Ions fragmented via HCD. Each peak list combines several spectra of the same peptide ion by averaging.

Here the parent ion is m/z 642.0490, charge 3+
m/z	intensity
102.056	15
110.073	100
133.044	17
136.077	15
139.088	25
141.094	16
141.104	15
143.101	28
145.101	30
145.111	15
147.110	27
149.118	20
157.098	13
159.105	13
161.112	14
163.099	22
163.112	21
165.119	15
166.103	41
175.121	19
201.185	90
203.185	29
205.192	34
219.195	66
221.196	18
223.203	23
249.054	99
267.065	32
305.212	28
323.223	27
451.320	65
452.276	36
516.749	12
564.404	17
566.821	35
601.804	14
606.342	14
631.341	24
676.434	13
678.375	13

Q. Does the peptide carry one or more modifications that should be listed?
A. Yes, this peptide carries an iTRAQ 8-plex tag on the N-terminus and an iTRAQ 8-plex tag on K11.

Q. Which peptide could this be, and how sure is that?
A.
#1 (+304.21)-RELSINDEVIK(+304.21) 99%

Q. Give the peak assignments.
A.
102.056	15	immonium E
110.073	100	?
133.044	17	?
136.077	15	?
139.088	25	?
141.094	16	?
141.104	15	?
143.101	28	?
145.101	30	?
145.111	15	?
147.110	27	?
149.118	20	?
157.098	13	?
159.105	13	?
161.112	14	?
163.099	22	?
163.112	21	?
165.119	15	?
166.103	41	?
175.121	19	?
201.185	90	?
203.185	29	?
205.192	34	?
219.195	66	?
221.196	18	?
223.203	23	?
249.054	99	?
267.065	32	?
305.212	28	whole tag
323.223	27	?
451.320	65	y1
452.276	36	?
516.749	12	?
564.404	17	y2
566.821	35	b7 2+
601.804	14	?
606.342	14	?
631.341	24	b8 2+
676.434	13	?
678.375	13	?

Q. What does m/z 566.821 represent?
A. m/z 566.821, ion b7 2+, the first 7 residues (RELSIND), charge 2+.

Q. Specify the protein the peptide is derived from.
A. Transcriptional regulatory protein PhoP (phoP, P23836), residues 139 to 149.

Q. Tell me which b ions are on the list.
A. b7 and b8.